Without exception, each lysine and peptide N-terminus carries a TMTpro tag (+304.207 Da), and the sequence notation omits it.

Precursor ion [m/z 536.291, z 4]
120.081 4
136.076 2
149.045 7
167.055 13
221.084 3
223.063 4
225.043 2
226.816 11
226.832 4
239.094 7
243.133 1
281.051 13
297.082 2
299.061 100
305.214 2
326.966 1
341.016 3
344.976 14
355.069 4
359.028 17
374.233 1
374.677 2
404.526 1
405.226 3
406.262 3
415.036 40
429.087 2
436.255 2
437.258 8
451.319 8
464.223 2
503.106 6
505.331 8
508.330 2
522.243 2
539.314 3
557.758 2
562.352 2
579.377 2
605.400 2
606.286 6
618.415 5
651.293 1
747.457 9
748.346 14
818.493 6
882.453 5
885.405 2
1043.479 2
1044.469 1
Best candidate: TVLEALPAASHPMDVMR (near certain, 99%)
PTMs: only the fixed ones
Calculated mass: 2141.1298 Da
Explained intensity: 18%
Residues whose order the peaks leave open: A9-S10, M13-D14, V15-R17
Annotation:
120.081 4 unassigned
136.076 2 unassigned
149.045 7 unassigned
167.055 13 unassigned
221.084 3 unassigned
223.063 4 unassigned
225.043 2 unassigned
226.816 11 unassigned
226.832 4 unassigned
239.094 7 unassigned
243.133 1 unassigned
281.051 13 unassigned
297.082 2 unassigned
299.061 100 unassigned
305.214 2 whole tag
326.966 1 unassigned
341.016 3 unassigned
344.976 14 unassigned
355.069 4 unassigned
359.028 17 unassigned
374.233 1 unassigned
374.677 2 y6^2+
404.526 1 y11^3+
405.226 3 y3
406.262 3 b1
415.036 40 unassigned
429.087 2 unassigned
436.255 2 unassigned
437.258 8 unassigned
451.319 8 unassigned
464.223 2 unassigned
503.106 6 unassigned
505.331 8 b2
508.330 2 unassigned
522.243 2 y9^2+
539.314 3 unassigned
557.758 2 y10^2+
562.352 2 unassigned
579.377 2 unassigned
605.400 2 unassigned
606.286 6 y11^2+
618.415 5 b3
651.293 1 y5
747.457 9 b4
748.346 14 y6
818.493 6 b5
882.453 5 unassigned
885.405 2 y7
1043.479 2 y9
1044.469 1 unassigned

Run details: Protease used: trypsin. Instrument: Orbitrap Fusion Lumos.